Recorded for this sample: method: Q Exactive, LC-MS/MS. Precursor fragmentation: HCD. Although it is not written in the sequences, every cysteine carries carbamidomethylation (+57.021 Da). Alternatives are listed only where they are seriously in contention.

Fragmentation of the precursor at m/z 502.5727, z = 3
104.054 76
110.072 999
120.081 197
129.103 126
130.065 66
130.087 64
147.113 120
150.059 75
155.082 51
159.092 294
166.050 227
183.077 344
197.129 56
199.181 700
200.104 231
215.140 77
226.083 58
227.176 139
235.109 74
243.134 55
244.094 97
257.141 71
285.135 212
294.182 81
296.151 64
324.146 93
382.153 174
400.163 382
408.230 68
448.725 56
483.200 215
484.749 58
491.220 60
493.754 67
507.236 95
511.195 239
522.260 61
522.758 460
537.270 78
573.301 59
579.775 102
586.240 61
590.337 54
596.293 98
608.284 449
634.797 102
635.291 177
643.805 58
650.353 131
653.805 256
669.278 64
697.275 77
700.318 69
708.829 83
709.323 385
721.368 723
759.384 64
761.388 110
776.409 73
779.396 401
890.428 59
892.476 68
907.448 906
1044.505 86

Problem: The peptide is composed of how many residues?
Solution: The peptide is 12 residues long.

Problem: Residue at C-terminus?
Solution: Methionine, M.

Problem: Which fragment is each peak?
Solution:
* 104.054 = imm(M)
* 110.072 = imm(H)
* 120.081 = imm(F)
* 150.059 = y1
* 159.092 = imm(W)
* 183.077 = b2-NH3
* 197.129 = int(LT-H2O)
* 200.104 = b2
* 215.140 = int(LT)
* 244.094 = int(QD)
* 257.141 = int(FH-CO)
* 285.135 = int(FH)
* 296.151 = int(HW-CO)
* 324.146 = int(HW)
* 400.163 = int(DFH)
* 507.236 = y4
* 522.758 = y8++
* 586.240 = int(DFHW)
* 596.293 = y9++
* 608.284 = y5
* 653.805 = y10++
* 708.829 = y11-H2O++
* 709.323 = y11-NH3++
* 721.368 = y6
* 890.428 = y7-NH3
* 907.448 = y7
* 1044.505 = y8

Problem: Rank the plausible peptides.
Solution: AQDFHWLTRSNM, probability 0.99

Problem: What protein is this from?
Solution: 2-hydroxyacyl-CoA lyase 1 (HACL1, Q9UJ83), residues 567 to 578.